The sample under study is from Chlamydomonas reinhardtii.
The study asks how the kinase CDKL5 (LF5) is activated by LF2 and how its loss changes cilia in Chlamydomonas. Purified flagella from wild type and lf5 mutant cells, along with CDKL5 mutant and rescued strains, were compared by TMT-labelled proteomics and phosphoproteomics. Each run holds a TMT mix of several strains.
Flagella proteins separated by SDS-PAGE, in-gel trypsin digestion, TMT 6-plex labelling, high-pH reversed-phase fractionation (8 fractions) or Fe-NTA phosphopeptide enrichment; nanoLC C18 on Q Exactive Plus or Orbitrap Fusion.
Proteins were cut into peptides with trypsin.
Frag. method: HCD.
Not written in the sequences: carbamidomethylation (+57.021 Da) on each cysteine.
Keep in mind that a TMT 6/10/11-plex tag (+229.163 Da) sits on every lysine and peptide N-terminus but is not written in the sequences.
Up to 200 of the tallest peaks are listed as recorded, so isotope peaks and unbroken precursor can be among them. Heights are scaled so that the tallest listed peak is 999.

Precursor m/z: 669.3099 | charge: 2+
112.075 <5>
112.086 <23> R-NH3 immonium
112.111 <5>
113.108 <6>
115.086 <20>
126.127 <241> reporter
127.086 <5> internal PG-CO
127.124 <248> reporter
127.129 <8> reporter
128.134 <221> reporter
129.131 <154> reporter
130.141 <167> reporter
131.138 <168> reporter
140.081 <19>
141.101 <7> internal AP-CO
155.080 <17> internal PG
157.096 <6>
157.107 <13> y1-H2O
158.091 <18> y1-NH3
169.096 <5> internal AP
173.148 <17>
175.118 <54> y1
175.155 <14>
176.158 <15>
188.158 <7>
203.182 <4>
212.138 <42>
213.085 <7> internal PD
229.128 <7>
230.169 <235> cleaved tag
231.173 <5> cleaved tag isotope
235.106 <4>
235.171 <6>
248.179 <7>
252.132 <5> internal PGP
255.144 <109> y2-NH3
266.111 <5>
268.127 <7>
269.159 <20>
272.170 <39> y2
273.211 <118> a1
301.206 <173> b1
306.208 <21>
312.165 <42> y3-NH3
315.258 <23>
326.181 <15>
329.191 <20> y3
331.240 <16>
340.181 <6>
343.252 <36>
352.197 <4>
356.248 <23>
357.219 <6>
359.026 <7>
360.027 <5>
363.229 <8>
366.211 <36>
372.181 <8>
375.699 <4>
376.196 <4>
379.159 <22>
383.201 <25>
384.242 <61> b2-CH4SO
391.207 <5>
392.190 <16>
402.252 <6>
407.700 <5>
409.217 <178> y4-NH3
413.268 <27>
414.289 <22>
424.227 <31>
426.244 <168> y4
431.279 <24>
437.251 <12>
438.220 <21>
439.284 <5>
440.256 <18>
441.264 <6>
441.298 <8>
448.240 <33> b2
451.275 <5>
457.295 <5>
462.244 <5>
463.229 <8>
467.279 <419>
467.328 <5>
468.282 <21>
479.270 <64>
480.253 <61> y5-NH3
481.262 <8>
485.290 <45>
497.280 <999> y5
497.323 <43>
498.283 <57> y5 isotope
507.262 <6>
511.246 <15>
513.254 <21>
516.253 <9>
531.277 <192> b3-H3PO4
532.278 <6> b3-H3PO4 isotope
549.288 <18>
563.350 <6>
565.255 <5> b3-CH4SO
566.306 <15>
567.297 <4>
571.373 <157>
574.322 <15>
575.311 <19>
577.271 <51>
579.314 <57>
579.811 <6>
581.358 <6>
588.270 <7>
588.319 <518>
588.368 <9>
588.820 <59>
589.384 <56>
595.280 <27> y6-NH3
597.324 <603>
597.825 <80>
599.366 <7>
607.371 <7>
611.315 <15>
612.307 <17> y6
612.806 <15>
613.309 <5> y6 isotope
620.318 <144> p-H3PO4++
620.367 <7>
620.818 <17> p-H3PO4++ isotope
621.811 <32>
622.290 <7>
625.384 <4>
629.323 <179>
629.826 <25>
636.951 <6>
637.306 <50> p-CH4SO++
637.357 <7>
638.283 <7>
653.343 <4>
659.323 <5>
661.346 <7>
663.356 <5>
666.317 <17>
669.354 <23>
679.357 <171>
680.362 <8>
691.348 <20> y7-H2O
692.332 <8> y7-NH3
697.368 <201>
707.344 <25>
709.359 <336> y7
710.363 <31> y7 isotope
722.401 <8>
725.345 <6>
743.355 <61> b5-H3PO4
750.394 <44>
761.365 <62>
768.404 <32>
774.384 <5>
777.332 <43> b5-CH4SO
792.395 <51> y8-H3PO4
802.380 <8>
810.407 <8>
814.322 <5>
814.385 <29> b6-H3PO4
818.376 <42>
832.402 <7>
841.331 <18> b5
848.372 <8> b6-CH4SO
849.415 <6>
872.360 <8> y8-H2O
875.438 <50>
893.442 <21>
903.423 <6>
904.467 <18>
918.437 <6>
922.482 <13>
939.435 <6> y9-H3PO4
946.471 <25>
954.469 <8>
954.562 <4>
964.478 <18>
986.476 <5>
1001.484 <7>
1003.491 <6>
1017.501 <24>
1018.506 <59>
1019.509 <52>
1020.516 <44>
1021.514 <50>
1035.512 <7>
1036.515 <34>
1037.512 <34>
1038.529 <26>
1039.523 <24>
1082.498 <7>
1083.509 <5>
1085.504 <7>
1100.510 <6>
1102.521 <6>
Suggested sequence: AM(ox)T(ph)PDAPGPR [very strong]
PTMs: oxidation on M2 and phosphorylation on T3 | Calculated mass: 1336.6049 Da | From protein: TOG domain-containing protein (CHLRE_10g444400v5, A0A2K3DAQ4) | Protein positions: 43-52 | Species: Chlamydomonas reinhardtii | Precursor neutral mass: 1336.605 Da